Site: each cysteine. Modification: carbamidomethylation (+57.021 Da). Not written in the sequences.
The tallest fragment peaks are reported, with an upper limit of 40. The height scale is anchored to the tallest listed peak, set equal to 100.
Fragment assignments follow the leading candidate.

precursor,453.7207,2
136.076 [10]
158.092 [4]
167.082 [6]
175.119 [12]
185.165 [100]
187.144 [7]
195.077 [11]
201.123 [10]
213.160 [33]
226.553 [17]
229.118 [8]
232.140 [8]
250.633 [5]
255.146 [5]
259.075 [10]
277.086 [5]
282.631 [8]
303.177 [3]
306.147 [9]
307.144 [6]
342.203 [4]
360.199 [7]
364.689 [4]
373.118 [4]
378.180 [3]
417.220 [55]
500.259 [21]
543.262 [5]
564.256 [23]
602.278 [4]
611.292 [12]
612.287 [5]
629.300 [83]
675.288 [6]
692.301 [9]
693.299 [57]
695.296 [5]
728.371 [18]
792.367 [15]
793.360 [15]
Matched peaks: 187.14 a2, 307.14 y2, 378.18 y3, 675.29 y6-17, 692.30 y6, 793.36 y7
Putative IDs:
  ITANEACK (prob. 0.70)

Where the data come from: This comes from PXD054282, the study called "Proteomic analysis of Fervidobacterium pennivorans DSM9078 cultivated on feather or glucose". Organism(s): Fervidobacterium pennivorans DSM 9078. Conditions of this sample: strain: DSM 9078; genome: CP003260. The digesting enzyme was trypsin. For these measurements the instrument was Orbitrap Exploris 480.